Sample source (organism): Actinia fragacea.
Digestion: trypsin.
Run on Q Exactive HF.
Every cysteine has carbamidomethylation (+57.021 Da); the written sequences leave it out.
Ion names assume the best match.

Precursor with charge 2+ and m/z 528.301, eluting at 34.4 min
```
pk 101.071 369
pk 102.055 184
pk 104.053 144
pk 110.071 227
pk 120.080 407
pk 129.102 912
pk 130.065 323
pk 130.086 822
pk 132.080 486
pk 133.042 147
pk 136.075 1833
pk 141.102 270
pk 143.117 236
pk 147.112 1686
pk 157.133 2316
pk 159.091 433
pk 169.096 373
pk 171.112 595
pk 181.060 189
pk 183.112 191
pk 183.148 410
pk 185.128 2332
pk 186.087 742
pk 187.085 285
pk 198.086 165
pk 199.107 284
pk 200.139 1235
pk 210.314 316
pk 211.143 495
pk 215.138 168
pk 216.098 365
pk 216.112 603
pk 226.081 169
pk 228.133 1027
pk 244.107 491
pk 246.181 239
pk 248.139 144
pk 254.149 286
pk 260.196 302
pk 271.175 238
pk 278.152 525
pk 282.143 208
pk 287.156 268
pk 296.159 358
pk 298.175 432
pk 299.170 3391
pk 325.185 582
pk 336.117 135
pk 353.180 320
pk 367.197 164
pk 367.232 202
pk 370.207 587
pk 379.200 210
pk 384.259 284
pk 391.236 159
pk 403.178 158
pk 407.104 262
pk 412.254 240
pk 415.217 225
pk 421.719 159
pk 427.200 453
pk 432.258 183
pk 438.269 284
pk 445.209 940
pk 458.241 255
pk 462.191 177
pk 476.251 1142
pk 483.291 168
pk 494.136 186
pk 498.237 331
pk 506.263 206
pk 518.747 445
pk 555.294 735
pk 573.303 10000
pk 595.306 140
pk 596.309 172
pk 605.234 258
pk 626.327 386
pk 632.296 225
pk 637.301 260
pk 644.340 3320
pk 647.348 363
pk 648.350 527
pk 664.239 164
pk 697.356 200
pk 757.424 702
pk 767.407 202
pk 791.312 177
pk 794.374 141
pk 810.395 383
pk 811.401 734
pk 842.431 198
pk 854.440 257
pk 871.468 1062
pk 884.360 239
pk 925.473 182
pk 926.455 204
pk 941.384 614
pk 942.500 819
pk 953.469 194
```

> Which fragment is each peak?
147.112 = y1 +K | 278.152 = y2 +M | 379.200 = y3 +T | 476.251 = y4 +P | 573.303 = y5 +P | 287.156 = y5++ | 644.340 = y6 +A | 757.424 = y7 +L | 871.468 = y8 +N | 942.500 = y9 +A | 185.128 = b2 +IA | 299.170 = b3 +N | 412.254 = b4 +L | 483.291 = b5 +A | 129.102 = y1-H2O | 130.086 = y1-NH3 | 458.241 = y4-H2O | 555.294 = y5-H2O | 626.327 = y6-H2O | 370.207 = y7-H2O++ | 854.440 = y8-NH3 | 925.473 = y9-NH3 | 282.143 = b3-NH3 | 157.133 = a2 | 271.175 = a3 | 384.259 = a4 | 141.102 = int. AP-CO | 169.096 = int. AP | 171.112 = int. PT-CO | 186.087 = int. AN | 199.107 = int. PT | 200.139 = int. NL-CO | 228.133 = int. NL | 296.159 = int. PPT | 367.197 = int. APPT | 427.200 = int. PPTM | 104.053 = immonium M

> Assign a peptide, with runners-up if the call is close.
* IANLAPPTMK (0.99)

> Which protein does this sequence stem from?
Actin, cytoplasmic-like (LOC116301916, A0A6P8IJM9, Actinia tenebrosa), residues 318 to 327.